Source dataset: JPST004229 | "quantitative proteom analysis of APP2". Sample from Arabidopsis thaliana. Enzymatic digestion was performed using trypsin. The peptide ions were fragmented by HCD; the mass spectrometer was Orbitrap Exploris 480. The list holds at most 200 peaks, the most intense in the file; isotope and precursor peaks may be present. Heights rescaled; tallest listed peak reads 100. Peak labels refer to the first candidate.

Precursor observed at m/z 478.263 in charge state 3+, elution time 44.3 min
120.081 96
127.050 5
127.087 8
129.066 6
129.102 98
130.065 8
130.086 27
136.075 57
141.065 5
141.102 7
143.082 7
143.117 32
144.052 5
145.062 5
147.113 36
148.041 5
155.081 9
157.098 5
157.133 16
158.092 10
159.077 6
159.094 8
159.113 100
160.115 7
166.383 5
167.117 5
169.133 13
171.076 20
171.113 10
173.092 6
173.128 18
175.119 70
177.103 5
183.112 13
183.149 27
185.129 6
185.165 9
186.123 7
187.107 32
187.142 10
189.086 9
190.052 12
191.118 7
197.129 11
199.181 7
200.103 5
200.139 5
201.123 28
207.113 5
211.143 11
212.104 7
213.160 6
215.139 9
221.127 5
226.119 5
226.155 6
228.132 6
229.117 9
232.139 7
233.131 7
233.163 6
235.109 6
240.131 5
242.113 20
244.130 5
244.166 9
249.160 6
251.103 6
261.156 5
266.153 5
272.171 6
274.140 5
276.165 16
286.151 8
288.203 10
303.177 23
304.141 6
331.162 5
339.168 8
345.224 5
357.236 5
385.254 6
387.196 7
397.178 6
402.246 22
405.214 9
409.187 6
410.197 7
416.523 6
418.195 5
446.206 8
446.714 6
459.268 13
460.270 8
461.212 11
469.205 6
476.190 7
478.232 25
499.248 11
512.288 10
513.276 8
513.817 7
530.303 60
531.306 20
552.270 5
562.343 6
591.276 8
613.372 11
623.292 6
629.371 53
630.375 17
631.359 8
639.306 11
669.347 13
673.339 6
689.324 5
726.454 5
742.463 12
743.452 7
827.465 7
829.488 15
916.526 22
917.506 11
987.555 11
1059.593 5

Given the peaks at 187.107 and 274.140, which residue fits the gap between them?
The difference is 87.033, which corresponds to serine (S), residue mass 87.032.

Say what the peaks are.
175.119: y1 +R
288.203: y2 +L
402.246: y3 +N
530.303: y4 +Q
629.371: y5 +V
742.463: y6 +L
829.488: y7 +S
916.526: y8 +S
987.555: y9 +A
187.107: b2 +SV
274.140: b3 +S
158.092: y1-NH3
513.276: y4-NH3
499.248: b6-H2O
159.113: a2
226.119: internal TAA-H2O
244.130: internal TAA
331.162: internal STAA
160.115: a2 isotope
531.306: y4 isotope
630.375: y5 isotope

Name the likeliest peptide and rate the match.
- SVSTAASSLVQNLR (confident, 99%)

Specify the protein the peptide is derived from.
Furry (F13G24.260, Q9SD78), residues 4 to 17; the same sequence is also encoded elsewhere (other genes: 2).